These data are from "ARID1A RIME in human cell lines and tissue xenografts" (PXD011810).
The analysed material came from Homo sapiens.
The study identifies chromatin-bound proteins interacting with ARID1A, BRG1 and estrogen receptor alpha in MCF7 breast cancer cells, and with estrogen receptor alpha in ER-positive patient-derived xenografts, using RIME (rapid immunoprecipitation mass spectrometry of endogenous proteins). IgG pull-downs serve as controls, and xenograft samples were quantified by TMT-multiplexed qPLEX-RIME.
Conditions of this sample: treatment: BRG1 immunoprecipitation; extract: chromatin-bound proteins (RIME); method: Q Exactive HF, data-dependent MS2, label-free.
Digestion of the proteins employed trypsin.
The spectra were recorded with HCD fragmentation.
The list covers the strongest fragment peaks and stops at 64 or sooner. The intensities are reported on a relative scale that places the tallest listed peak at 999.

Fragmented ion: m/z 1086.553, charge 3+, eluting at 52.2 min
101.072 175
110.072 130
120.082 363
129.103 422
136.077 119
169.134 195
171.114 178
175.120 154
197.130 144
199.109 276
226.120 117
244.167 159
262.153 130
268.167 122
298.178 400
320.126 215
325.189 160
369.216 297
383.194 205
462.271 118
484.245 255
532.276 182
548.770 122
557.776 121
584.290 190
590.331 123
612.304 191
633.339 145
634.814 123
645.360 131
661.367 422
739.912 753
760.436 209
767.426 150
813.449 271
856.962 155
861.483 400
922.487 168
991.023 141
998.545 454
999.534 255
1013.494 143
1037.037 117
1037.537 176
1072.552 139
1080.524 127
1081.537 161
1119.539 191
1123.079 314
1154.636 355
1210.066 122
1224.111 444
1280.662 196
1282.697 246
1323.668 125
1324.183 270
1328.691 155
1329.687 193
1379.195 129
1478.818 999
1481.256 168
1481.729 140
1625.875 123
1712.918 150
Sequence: TPVAN[Deamidated]QSSNLTATQMSFPVQGVHTVAQTVSR
Chance of being right: 95%
Modified residues: deamidation on N5; Matched intensity: 68%; From protein: AT-rich interactive domain-containing protein 2 (ARID2, Q68CP9); Location: 653-683
Peak identities:
101.072: Imm-Q
110.072: Imm-H
120.082: Imm-F
169.134: int PV-CO
171.114: a2
175.120: y1
197.130: int PV
199.109: b2
262.153: y2
268.167: int PVA
298.178: b3
325.189: int PVQ
369.216: b4
383.194: int PVAN[Deamidated]
462.271: y4
484.245: b5
590.331: y5
612.304: b6
633.339: y12-NH3++
661.367: y6
739.912: y14++
760.436: y7
813.449: y15++
856.962: y16++
861.483: y8
922.487: y17++
998.545: y9
1013.494: b10
1037.037: y19++
1037.537: y19++ 13C
1072.552: y20++
1123.079: y21++
1154.636: y11
1282.697: y12
1323.668: y25++
1379.195: y26-NH3++
1478.818: y14
1625.875: y15
1712.918: y16